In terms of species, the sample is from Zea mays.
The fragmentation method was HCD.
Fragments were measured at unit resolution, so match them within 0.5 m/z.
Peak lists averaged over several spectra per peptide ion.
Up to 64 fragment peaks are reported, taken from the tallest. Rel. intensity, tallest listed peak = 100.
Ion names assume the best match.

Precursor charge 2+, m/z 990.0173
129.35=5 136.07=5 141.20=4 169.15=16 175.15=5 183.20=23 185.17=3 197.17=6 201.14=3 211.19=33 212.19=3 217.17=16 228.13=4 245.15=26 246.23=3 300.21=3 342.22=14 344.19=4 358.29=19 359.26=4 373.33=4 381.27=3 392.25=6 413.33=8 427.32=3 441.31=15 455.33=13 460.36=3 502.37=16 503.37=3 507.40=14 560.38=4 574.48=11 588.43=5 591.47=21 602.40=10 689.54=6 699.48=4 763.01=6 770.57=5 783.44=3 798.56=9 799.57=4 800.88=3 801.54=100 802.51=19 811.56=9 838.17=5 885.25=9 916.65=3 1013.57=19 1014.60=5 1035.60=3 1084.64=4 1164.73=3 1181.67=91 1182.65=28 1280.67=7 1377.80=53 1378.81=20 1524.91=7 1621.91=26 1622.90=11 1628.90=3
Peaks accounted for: y1 175.15 | y3 373.33 | y4 502.37 | y7 801.54 | y8 916.65 | y9 1013.57 | y9(2+) 507.40 | y10 1084.64 | y11 1181.67 | y11(2+) 591.47 | y12 1280.67 | y13 1377.80 | y13(2+) 689.54 | y14 1524.91 | y14(2+) 763.01 | y15 1621.91 | y15(2+) 811.56 | y16(2+) 885.25 | b2 211.19 | b3 358.29 | b4 455.33 | b5 602.40 | b6 699.48 | b7 798.56 | y7-H2O 783.44 | y11-NH3 1164.73 | a2 183.20 | a4 427.32 | a5 574.48 | a7 770.57 | a10 1035.60 | b3 iso1 359.26 | y4 iso1 503.37 | b7 iso1 799.57 | y7 iso1 802.51 | y9 iso1 1014.60 | y11 iso1 1182.65 | y13 iso1 1378.81 | y15 iso1 1622.90
Rank 1: PLFPFPVPAPDPSDEVVR
Estimated probability: 99%
Also possible: nothing close
Chemical formula: C94H139N21O26
Intensity explained: 79%
Cleavages seen: 13 of 17
Stretches of unproven order: P1-L2, P12-D14